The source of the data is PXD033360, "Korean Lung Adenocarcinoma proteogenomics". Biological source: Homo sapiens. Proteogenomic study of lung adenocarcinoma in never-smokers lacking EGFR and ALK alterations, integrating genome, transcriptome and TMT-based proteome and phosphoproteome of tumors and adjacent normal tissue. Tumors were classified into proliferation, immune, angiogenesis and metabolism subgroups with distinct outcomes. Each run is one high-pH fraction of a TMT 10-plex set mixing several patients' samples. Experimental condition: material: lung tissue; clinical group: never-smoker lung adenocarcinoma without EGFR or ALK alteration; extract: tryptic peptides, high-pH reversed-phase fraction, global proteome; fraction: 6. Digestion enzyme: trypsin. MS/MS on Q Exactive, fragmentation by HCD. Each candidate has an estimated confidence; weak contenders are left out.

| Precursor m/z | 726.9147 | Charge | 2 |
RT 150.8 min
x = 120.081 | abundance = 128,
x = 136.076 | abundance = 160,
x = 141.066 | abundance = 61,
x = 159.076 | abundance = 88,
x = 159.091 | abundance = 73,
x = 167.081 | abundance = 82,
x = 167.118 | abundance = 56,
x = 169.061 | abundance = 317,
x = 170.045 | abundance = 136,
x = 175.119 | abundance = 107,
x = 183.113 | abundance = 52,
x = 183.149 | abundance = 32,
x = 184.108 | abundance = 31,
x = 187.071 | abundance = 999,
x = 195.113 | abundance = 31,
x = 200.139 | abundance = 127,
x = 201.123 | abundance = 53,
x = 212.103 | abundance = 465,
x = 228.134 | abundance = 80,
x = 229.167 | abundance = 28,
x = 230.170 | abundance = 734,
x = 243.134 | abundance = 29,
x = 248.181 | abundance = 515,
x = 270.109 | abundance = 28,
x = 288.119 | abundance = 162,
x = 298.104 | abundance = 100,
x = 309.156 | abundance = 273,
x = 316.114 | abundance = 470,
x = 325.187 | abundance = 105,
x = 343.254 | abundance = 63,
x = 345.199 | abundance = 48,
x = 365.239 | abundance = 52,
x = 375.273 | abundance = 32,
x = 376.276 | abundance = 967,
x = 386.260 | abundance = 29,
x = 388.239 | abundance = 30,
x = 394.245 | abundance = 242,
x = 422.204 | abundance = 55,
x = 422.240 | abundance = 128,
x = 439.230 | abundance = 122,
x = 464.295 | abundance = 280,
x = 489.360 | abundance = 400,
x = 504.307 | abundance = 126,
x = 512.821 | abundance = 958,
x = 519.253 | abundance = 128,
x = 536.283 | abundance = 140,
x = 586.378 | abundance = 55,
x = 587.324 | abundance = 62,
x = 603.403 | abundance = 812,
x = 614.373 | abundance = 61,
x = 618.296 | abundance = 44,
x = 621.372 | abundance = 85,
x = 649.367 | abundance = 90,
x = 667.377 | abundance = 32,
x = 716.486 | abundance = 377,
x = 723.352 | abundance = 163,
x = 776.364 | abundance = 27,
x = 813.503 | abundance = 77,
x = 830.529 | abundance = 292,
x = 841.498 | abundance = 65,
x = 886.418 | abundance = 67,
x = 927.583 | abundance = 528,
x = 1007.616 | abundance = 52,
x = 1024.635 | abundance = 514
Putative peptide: (+42.01)-SGELPPNINIK(+229.16), probability 99%
Mods: acetylation on the N-terminus and a TMT 6/10/11-plex tag on K11
Formula: C62[13C]4H110N15[15N]O20
Precursor mass error: -2.6 ppm
From protein: Sideroflexin-1 (SFXN1, Q9H9B4)
Protein positions: 2-12
Species: Homo sapiens
Neutral mass: 1451.815 Da
Explained peaks:
376.276,y1
489.360,y2
603.403,y3
716.486,y4
830.529,y5
927.583,y6
464.295,y6++
1024.635,y7
512.821,y7++
187.071,b2
316.114,b3
586.378,y3-NH3
813.503,y5-NH3
1007.616,y7-NH3
504.307,y7-NH3++
169.061,b2-H2O
298.104,b3-H2O
159.076,a2
288.119,a3
167.118,PP-CO internal
184.108,PN-CO internal
195.113,PP internal
200.139,NI-CO internal
212.103,PN internal
228.134,NI internal
243.134,EL internal
309.156,PPN internal
325.187,PNI internal
422.240,LPPN internal
439.230,PNIN internal
536.283,PPNIN internal
649.367,PPNINI internal
230.170,tag ion